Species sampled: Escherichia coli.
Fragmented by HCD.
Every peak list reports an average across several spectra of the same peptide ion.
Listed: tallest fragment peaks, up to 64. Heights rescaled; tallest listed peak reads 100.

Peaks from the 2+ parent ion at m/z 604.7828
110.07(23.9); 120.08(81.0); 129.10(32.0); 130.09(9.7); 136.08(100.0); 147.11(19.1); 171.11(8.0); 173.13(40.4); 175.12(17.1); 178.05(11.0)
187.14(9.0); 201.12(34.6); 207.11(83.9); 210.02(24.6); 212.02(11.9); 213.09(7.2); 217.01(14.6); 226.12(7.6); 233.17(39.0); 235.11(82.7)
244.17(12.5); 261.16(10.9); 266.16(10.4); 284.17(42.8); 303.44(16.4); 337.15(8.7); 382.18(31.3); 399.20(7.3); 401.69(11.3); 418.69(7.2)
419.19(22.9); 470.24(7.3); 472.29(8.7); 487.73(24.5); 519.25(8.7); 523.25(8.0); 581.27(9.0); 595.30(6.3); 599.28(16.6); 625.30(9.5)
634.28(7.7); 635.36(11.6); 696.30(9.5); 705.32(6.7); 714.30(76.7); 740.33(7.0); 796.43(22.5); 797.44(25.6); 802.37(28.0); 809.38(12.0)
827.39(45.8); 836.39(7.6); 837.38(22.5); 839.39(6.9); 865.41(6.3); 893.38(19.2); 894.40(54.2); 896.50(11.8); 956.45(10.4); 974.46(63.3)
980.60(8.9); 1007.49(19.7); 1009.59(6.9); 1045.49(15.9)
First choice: YAFIDEADHK
Match probability: 0.99
Lower-ranked matches: n/a
Molecular formula: C55H77N13O18; Explained intensity: 60%; Cleavages seen: 9 of 9; Order not shown by the fragments: none
Fragment annotation: 147.11 -> y1, 284.17 -> y2, 399.20 -> y3, 470.24 -> y4, 599.28 -> y5, 714.30 -> y6, 827.39 -> y7, 974.46 -> y8, 487.73 -> y8++, 1045.49 -> y9, 523.25 -> y9++, 235.11 -> b2, 382.18 -> b3, 129.10 -> y1-H2O, 130.09 -> y1-NH3, 266.16 -> y2-H2O, 581.27 -> y5-H2O, 696.30 -> y6-H2O, 809.38 -> y7-H2O, 956.45 -> y8-H2O, 207.11 -> a2, 233.17 -> internal FI-CO, 261.16 -> internal FI, 110.07 -> H immonium, 120.08 -> F immonium, 136.08 -> Y immonium